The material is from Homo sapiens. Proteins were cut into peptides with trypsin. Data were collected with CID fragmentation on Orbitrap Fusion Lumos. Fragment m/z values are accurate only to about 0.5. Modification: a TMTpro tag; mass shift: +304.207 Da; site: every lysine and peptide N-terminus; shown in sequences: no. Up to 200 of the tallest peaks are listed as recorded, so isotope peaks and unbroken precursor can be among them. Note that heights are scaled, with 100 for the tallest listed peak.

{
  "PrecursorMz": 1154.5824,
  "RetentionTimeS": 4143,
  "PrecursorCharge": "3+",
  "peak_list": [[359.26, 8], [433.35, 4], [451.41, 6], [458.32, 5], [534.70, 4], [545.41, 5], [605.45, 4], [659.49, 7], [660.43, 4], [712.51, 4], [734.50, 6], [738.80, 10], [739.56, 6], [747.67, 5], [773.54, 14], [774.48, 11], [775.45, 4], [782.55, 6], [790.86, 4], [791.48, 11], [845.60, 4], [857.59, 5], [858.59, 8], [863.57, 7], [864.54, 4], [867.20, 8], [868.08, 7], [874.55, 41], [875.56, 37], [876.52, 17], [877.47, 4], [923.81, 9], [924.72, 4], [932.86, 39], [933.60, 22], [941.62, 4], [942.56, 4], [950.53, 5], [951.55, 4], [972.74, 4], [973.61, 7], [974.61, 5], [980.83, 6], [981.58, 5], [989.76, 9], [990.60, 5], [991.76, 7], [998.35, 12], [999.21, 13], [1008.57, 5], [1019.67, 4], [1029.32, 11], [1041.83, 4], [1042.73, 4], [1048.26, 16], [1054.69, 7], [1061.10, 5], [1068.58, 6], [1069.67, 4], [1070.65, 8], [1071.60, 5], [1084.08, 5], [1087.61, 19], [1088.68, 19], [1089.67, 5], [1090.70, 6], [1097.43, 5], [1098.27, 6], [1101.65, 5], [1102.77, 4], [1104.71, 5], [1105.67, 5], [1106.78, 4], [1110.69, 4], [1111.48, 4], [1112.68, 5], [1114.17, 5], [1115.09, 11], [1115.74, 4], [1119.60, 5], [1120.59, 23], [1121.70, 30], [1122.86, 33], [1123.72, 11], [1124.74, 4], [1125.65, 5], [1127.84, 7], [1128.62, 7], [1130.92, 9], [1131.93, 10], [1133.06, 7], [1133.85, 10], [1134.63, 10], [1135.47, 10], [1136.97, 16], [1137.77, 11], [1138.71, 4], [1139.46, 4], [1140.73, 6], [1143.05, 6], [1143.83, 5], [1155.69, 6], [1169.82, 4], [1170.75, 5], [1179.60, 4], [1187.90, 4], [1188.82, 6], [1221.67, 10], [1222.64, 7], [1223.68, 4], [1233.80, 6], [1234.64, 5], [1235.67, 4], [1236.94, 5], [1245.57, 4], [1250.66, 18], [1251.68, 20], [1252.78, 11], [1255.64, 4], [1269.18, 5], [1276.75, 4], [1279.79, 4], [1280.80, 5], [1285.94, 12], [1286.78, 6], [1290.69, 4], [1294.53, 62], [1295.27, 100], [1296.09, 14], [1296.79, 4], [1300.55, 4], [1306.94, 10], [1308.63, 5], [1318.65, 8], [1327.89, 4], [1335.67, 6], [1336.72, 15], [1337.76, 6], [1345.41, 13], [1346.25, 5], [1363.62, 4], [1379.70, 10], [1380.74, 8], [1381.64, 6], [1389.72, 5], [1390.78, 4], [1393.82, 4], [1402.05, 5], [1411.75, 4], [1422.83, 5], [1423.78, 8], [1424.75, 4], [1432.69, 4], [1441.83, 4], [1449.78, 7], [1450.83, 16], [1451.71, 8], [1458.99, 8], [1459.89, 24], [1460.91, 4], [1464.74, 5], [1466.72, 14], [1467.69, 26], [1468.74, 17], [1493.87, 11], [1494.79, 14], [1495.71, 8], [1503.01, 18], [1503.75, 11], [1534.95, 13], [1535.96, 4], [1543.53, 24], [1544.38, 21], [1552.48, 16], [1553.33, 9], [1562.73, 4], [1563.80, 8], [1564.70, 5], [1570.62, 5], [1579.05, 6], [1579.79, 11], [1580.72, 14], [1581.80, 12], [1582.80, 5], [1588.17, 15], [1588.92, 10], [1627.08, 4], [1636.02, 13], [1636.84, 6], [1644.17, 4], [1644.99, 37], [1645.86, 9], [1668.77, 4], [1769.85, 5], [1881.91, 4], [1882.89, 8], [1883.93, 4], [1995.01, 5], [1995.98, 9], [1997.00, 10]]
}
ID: Q[Deamidated]TAEESGITNSASSTLLSEYNVTNNSVALR
Confidence: favoured, 70%
Could also be: QTAEESGITN[Deamidated]SASSTLLSEYNVTNNSVALR - outside chance, 25%
The doubt is over which residue is modified.
Protein match: Cell division cycle 5-like protein (CDC5L, Q99459); Location: 322-351; Precursor neutral mass: 3460.725 Da
Peak annotations under the best match:
y3	359.26
y4	458.32
y5	545.41
y6	659.49
y6 iso1	660.43
y7	773.54
y8	874.55
b16-H2O(2+) or y17-NH3(2+)	932.86
y9	973.61
y9 iso1	974.61
b17-H2O(2+)	989.76
b7	1008.57
y10	1087.61
y21(2+)	1120.59
b8	1121.70
y11	1250.66
b22-H2O(2+)	1285.94
b22(2+)	1294.53
b10-H2O	1318.65
b10	1336.72
b10 iso1	1337.76
b23(2+)	1345.41
y12	1379.70
y12 iso1	1380.74
b11	1423.78
b11 iso1	1424.75
y13	1466.72
b26-H2O(2+)	1493.87
b12	1494.79
b12 iso1	1495.71
b26(2+)	1503.01
b27-H2O(2+)	1543.53
b27(2+)	1552.48
y14	1579.79
y14 iso1	1580.72
b28(2+)	1588.17
b14	1668.77
b15	1769.85
b16	1882.89
b16 iso1	1883.93
b17	1995.98
b17 iso1	1997.00